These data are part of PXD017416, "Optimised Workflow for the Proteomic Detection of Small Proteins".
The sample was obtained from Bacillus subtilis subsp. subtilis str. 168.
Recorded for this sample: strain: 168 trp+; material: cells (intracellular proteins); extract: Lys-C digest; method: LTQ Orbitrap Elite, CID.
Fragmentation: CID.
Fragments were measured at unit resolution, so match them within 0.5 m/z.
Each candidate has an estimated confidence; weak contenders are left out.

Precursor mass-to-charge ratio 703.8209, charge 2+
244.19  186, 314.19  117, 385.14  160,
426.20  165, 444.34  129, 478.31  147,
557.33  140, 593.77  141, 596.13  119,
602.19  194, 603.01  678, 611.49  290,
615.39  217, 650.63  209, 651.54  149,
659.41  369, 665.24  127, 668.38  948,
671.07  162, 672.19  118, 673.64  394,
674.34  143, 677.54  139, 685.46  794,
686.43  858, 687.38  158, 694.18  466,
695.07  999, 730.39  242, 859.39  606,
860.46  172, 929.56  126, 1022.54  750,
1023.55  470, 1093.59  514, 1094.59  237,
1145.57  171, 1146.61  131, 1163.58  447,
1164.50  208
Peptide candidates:
1. ANQAYEDHSFPK (confident, 99%)
Modifications: none | Formula: C62H87N17O21 | Theoretical neutral mass: 1405.6262 Da | Explained intensity: 59% | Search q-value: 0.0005 | Protein's organism: Bacillus subtilis | Neutral mass: 1405.627 Da | Specificity: one end was not made by the enzyme | Residues whose order the peaks leave open: S9-F10, P11-K12
Fragment ions: parent-H2O++ (695.07), y11++ (668.38), y8+ (1022.54), y7+ (859.39), y9+ (1093.59), y8+ 13C (1023.55), b10+ (1163.58), b6-H2O+ or y11-H2O++ (659.41), y10++ (611.49), y6+ (730.39), y9+ 13C (1094.59), y5+ (615.39), b10+ 13C (1164.50), y2+ (244.19), y7+ 13C (860.46), b10-H2O+ (1145.57), b4+ (385.14), y4+ (478.31), b10-H2O+ 13C (1146.61), b8+ (929.56), b3+ (314.19)